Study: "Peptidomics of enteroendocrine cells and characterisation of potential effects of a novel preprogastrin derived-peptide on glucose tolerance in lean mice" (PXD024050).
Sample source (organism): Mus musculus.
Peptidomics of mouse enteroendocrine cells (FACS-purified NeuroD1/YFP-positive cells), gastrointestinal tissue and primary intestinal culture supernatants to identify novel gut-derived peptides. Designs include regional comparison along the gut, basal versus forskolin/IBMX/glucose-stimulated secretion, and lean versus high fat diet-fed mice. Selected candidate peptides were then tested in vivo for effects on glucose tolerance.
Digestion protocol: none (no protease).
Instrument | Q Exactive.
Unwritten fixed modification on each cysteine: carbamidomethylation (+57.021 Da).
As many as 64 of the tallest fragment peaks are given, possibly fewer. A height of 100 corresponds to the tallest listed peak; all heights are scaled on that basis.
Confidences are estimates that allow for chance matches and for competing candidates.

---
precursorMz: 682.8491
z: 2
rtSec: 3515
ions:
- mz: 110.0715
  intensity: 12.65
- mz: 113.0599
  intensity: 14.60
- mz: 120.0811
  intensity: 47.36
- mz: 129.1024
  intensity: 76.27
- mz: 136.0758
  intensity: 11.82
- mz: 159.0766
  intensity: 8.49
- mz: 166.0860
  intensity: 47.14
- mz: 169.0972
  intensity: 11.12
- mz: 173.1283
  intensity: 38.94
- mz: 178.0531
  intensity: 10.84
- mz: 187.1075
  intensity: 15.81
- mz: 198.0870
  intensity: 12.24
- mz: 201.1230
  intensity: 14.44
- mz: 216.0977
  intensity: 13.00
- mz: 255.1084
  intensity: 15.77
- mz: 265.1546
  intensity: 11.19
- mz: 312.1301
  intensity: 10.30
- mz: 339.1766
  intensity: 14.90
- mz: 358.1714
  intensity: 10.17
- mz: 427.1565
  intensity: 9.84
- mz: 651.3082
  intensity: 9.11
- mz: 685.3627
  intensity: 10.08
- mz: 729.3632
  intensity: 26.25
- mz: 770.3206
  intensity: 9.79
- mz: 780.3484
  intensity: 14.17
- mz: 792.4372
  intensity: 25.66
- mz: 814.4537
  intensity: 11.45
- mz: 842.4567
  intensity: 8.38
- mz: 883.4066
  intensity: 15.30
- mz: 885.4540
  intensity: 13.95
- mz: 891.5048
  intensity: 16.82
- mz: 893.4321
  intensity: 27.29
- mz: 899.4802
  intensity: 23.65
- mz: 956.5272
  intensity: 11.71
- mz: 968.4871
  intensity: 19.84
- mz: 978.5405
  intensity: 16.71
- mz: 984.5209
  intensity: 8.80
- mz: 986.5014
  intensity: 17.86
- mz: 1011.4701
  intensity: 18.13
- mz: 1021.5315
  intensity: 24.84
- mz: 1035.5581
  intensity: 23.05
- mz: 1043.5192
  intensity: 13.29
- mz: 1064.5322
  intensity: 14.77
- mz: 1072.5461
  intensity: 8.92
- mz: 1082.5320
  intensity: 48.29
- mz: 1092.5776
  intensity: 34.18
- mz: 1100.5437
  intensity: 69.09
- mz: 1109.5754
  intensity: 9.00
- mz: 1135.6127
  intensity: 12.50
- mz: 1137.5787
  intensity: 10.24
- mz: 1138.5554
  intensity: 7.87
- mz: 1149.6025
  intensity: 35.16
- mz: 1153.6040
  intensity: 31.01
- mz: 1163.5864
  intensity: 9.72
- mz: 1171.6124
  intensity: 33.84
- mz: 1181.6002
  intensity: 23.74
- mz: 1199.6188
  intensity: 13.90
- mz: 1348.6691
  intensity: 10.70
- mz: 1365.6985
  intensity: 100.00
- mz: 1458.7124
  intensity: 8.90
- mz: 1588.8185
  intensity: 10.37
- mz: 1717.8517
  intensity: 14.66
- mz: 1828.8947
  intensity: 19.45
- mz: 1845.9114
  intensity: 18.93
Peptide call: GGTGGGSVRIGSGGVF - high, 99%
PTMs: none; Molecular formula: C57H93N19O20; Precursor mass error: -0.6 ppm; Explained intensity: 47%; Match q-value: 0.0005; Organism: Mus musculus; Neutral mass: 1363.684 Da
What each peak is: 120.0811 -> immonium F | 159.0766 -> int(GT) | 166.0860 -> y(1) | 169.0972 -> int(SV-18) | 187.1075 -> int(SV) | 198.0870 -> b(3)-18 | 216.0977 -> b(3) | 255.1084 -> b(4)-18 | 265.1546 -> y(2) | 312.1301 -> b(5)-18 | 729.3632 -> b(9) | 792.4372 -> y(8) | 891.5048 -> y(9) | 968.4871 -> b(12)-18 | 978.5405 -> y(10) | 986.5014 -> b(12) | 1035.5581 -> y(11) | 1043.5192 -> b(13) | 1072.5461 -> a(14) | 1082.5320 -> b(14)-18 | 1092.5776 -> y(12) | 1100.5437 -> b(14) | 1149.6025 -> y(13) | 1171.6124 -> a(15) | 1181.6002 -> b(15)-18 | 1199.6188 -> b(15)